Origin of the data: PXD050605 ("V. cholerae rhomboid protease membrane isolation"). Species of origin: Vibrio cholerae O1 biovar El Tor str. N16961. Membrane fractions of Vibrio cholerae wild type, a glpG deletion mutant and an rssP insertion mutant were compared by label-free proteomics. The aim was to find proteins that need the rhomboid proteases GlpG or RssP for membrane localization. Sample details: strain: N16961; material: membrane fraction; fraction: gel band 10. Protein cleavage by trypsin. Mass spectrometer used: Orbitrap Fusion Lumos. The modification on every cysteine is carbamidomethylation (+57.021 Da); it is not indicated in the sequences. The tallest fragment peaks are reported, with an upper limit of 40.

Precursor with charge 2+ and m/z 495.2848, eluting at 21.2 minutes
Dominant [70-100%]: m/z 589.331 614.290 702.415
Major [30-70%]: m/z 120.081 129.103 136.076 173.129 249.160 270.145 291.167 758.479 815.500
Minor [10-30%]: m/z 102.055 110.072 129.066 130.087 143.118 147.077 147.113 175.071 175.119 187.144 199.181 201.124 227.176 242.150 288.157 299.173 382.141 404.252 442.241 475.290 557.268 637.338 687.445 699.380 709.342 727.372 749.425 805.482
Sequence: SSLLNALSGK
How sure: 99%
Close rivals: none close
Molecular formula: C42H76N12O15
Theoretical neutral mass: 988.5553 Da
Cleavages seen: 7 of 9
Source protein: tRNA modification GTPase MnmE (mnmE, Q9KVY5)
Measured neutral mass: 988.555 Da
Peak annotations:
702.415  y7
589.331  y6
270.145  b3-H2O
291.167  y3
815.500  y8
129.103  y1-H2O
173.129  internal SL-CO
147.113  y1
201.124  internal SL
199.181  internal LL-CO
147.077  a2
175.071  b2
299.173  internal LNA
475.290  y5
404.252  y4
288.157  b3
130.087  y1-NH3
227.176  internal LL